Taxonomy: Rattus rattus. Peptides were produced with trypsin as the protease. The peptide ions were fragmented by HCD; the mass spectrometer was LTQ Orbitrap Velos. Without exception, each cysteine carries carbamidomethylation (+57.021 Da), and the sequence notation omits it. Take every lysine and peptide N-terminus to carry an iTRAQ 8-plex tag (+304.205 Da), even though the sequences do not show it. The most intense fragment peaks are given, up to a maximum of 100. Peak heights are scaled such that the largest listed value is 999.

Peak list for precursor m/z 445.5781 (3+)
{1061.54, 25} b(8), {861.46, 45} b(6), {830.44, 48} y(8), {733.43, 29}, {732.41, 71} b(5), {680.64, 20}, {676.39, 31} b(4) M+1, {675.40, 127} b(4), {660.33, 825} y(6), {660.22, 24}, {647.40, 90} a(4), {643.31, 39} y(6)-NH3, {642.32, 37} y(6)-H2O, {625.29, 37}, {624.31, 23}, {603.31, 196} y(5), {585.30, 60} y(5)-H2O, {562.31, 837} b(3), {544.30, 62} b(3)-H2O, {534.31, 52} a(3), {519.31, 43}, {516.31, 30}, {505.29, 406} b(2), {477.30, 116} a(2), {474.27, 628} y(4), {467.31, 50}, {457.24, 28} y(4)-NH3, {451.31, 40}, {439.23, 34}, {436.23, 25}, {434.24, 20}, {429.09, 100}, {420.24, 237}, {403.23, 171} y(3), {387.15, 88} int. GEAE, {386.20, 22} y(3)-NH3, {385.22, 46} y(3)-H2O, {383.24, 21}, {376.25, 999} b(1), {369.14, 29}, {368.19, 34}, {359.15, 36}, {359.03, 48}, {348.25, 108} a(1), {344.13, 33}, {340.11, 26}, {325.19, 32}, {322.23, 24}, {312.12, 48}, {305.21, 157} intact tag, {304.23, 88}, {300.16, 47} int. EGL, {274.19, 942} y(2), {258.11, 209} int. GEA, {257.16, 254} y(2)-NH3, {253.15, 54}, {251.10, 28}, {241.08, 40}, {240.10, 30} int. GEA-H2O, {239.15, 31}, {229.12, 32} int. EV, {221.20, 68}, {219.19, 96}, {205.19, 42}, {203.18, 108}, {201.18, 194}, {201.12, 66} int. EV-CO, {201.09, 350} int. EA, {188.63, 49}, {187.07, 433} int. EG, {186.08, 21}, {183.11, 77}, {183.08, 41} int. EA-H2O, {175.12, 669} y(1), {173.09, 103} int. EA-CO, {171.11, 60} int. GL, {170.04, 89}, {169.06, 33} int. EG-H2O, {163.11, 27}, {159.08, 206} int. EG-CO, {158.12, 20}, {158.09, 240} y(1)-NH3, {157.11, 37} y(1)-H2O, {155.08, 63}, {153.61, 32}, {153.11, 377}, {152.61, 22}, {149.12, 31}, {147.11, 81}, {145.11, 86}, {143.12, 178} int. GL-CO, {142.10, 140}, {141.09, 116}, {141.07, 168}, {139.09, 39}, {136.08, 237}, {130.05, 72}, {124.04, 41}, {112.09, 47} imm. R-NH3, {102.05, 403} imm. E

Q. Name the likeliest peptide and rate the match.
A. AEGLGEAEVR
Confidence in the match: 0.99
Could also be: none close

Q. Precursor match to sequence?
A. Computed m/z 445.5788, giving -1.5 ppm error.

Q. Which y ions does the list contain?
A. y1, y2, y3, y4, y5, y6 and y8.

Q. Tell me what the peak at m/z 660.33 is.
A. Assignment for m/z 660.33: y(6), i.e. the last 6 residues (GEAEVR), charge 1+.

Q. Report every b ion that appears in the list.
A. b1, b2, b3, b4, b5, b6 and b8.